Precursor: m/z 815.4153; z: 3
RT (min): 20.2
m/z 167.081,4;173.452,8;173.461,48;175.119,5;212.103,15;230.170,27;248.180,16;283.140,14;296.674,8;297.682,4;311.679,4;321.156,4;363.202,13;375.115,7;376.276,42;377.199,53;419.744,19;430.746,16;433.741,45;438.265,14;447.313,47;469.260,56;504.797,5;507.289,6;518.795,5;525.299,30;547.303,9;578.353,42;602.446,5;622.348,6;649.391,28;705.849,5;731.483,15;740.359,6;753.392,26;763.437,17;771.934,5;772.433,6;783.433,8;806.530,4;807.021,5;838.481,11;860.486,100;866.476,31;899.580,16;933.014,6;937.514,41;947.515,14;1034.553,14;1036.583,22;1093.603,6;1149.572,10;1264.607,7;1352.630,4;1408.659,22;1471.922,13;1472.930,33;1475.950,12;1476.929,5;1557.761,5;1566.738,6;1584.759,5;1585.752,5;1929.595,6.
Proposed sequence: [TMT6plex]-AHSPMIAVGSDDSSPNAMAK[TMT6plex], 0.99
Monoisotopic mass: 2443.2241 Da
Explained intensity: 74%
Cleavages seen: 18 of 19
Neutral mass: 2443.224 Da
Residues whose order the peaks leave open: A1-H2
Fragment assignments: 860.486 y6; 469.260 b7++; 377.199 b5++; 447.313 y2; 433.741 b6++; 578.353 y3; 376.276 y1; 937.514 b7; 866.476 b6; 525.299 b3; 649.391 y4; 230.170 tag ion; 753.392 b5; 1036.583 b8; 1408.659 y12; 763.437 y5; 430.746 y6++; 212.103 int(PN); 438.265 b2; 947.515 y7; 1034.553 y8; 283.140 int(PNA); 838.481 a6; 1149.572 y9; 547.303 b9++; 1264.607 y10; 375.115 int(GSDD); 1566.738 b14-H2O; 1093.603 b9; 507.289 b3-H2O; 740.359 b13-H2O++; 622.348 b4; 705.849 b12++; 518.795 b8++; 1585.752 b14 13C; 1584.759 b14; 311.679 b4++

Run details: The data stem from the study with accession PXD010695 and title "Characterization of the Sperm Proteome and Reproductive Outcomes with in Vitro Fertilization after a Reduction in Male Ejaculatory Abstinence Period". Species: Homo sapiens. The sample: material: sperm from semen; clinical group: normal. The protease used was trypsin. These are HCD spectra acquired on Orbitrap Fusion.